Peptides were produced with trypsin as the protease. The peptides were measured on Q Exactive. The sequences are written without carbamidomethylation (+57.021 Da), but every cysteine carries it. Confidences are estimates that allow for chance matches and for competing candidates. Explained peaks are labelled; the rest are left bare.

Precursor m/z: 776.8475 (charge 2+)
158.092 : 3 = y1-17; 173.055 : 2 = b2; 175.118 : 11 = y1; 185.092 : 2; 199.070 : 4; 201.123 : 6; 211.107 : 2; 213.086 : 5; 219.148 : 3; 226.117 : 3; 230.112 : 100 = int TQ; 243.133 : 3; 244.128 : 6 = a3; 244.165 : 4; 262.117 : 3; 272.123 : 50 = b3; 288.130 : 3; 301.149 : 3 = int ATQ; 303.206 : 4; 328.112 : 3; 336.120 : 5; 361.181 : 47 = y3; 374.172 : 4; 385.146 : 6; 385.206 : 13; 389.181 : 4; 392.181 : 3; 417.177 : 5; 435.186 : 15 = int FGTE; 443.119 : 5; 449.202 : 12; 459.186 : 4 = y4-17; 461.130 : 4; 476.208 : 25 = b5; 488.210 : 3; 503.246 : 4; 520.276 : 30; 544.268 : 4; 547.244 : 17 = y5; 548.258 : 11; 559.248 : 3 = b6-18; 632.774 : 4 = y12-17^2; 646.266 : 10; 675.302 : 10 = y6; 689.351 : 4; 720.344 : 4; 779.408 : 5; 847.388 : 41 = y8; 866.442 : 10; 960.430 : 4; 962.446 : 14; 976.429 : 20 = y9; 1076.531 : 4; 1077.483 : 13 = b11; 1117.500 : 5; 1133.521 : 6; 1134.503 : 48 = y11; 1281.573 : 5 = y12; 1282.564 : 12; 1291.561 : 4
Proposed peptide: GDVFGTEATQAN[+0.9840]GER
Probability: 99%
Other candidates: n/a
Mods: deamidation on N12 | Calculated mass: 1551.6801 Da | Precursor error: +0.2 ppm | Share of listed intensity explained: 64% | Bond coverage: 11 of 14 | Precursor neutral mass: 1551.680 Da | Residues whose order the peaks leave open: G1-D2, A8-T9, G13-E14